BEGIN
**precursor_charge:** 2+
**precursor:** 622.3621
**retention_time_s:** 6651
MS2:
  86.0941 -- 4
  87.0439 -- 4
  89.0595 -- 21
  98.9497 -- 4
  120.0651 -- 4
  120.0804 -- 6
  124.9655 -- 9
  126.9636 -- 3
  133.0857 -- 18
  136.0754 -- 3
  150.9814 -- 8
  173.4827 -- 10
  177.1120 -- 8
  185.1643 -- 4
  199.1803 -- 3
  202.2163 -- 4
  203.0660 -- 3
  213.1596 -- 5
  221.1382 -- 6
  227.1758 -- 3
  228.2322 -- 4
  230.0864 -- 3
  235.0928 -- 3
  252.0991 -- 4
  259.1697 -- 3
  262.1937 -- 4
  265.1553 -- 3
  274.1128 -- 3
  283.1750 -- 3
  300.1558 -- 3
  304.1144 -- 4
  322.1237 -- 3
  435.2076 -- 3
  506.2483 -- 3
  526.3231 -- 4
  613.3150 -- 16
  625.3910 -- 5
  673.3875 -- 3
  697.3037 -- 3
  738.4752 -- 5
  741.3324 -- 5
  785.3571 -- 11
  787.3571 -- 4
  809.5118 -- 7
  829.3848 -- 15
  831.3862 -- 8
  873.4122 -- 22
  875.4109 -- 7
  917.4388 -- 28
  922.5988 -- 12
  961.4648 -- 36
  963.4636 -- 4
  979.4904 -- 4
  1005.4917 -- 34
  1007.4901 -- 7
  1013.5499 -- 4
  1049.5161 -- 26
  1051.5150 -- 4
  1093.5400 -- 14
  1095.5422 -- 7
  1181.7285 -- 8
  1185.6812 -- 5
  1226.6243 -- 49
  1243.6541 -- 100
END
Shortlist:
1. VLLADLLALSDT: highly likely
Modified residues: none
Molecular formula: C56H98N12O19
Monoisotopic mass: 1242.7071 Da
Bond coverage: 7 of 11
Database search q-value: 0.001
Taxon: Homo sapiens
Precursor neutral mass: 1242.710 Da
Stretches of unproven order: V1-L2, L3-L6
Explained peaks:
mz,ion
120.0651,y1
235.0928,y2
322.1237,y3
435.2076,y4
506.2483,y5
213.1596,b2
625.3910,b6
738.4752,b7
809.5118,b8
922.5988,b9
304.1144,y3-H2O
1013.5499,y10-H2O
185.1643,a2
86.0941,L/I immonium

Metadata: Sampled organism(s): Homo sapiens. The sample: run type: fraction series; strain: SK-N-MC expressing HLA-A*02:01; material: cells; health: Ewing sarcoma; treatment: untreated; extract: HLA class I peptides (bb7.2 immunoprecipitation); fraction: 3. No enzymatic digestion preceded the measurement of these peptides. The instrument in this experiment was Orbitrap Fusion.